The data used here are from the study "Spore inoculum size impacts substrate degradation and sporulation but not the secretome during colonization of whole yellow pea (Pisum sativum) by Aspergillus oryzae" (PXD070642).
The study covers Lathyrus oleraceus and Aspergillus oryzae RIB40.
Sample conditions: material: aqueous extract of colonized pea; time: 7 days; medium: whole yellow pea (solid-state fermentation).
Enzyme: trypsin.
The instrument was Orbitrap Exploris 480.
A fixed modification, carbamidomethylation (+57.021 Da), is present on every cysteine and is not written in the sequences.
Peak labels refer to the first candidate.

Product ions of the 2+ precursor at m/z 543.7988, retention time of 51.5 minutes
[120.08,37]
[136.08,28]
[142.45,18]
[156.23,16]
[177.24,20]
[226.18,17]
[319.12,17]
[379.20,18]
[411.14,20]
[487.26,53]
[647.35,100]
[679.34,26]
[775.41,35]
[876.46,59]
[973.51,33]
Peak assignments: y5 = 647.35; y6 = 775.41; y7 = 876.46; y8 = 973.51; y8++ = 487.26; y6-H2O++ = 379.20; imm F = 120.08
Best hit: IPTQPDLFR - 99%
Calculated mass: 1085.5869 Da; Intensity explained: 67%; Source protein: Defective in cullin neddylation protein (AO090102000112, Q2UB47); Protein's organism: Aspergillus oryzae; Measured neutral mass: 1085.583 Da; Residues the ladder does not order: P5-R9